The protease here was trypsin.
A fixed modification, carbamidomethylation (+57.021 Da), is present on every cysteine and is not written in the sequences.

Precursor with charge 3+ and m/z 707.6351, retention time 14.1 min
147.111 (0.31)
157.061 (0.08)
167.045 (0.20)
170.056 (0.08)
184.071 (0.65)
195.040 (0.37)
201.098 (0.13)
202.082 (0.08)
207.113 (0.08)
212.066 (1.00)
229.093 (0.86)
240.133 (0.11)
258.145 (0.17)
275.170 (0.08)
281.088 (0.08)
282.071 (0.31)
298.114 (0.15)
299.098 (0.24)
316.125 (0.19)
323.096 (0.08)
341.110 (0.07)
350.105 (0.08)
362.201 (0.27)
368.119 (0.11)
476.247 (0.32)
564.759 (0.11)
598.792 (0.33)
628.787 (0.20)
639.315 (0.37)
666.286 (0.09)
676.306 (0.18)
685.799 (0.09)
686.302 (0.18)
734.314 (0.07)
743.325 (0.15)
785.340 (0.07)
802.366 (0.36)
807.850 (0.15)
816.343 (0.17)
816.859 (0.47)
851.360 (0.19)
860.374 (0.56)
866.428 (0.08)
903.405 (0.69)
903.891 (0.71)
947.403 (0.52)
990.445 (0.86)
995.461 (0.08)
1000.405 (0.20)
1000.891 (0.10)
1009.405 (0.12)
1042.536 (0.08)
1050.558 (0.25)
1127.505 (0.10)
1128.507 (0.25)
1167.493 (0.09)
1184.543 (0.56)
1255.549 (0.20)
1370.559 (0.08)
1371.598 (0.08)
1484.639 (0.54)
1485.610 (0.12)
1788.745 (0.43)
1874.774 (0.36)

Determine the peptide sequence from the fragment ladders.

The precursor's neutral mass is 2119.883 Da, given m/z 707.6351 and charge 3+.

Starting from water plus a proton (19.018), the y series reads from the C-terminus:
y1 147.111: +128.093 = K
y2 275.170: +128.059 = Q
y3 362.201: +87.031 = S
y4 476.247: +114.046 = N
y5 639.315: +163.068 = Y
y6 802.366: +163.051 = Y
y7 903.405: +101.039 = T
y8 990.445: +87.040 = S
y9 1127.505: +137.060 = H
y10 1184.543: +57.038 = G
y 1484.639: +300.096 = unidentified residues
Last y -> MH+ (whole peptide): 636.25 = unidentified residues

Take a proton (1.007) as the start and read the b series from the N-terminus:
b2 229.093: +228.086 = maybe M + P, or N + N; order not shown
b3 316.125: +87.032 = S

Across the two ladders, b 316.125 to the complement of y 1484.639: 321.13 = unidentified residues

These singly charged ions give only part of the sequence: [228.086 Da]S[321.13 Da][300.096 Da]GHSTYYNSQK.

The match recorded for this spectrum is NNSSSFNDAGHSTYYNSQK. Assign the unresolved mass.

The gap of 228.086 is NN, calculated 228.086.
The gap of 321.13 is SSF, calculated 321.132.
The gap of 300.096 is NDA, calculated 300.107.
The whole peptide comes to 2119.883 Da, against 2119.883 measured.

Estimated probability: 0.99
Fragment assignments: [(147.111, "y1"), (184.071, "internal NS-18"), (201.098, "a2"), (202.082, "internal NS"), (212.066, "b2-17"), (229.093, "b2"), (258.145, "y2-17"), (275.170, "y2"), (298.114, "b3-18"), (299.098, "b3-17"), (316.125, "b3"), (362.201, "y3"), (476.247, "y4"), (639.315, "y5"), (685.799, "y12^2"), (734.314, "y13-17^2"), (785.340, "y6-17"), (802.366, "y6"), (807.850, "y14-17^2"), (816.343, "y14^2"), (851.360, "y15-17^2"), (903.405, "y7"), (990.445, "y8"), (1127.505, "y9"), (1167.493, "y10-17"), (1184.543, "y10"), (1255.549, "y11"), (1484.639, "y13"), (1788.745, "y16-17"), (1874.774, "y17-18")]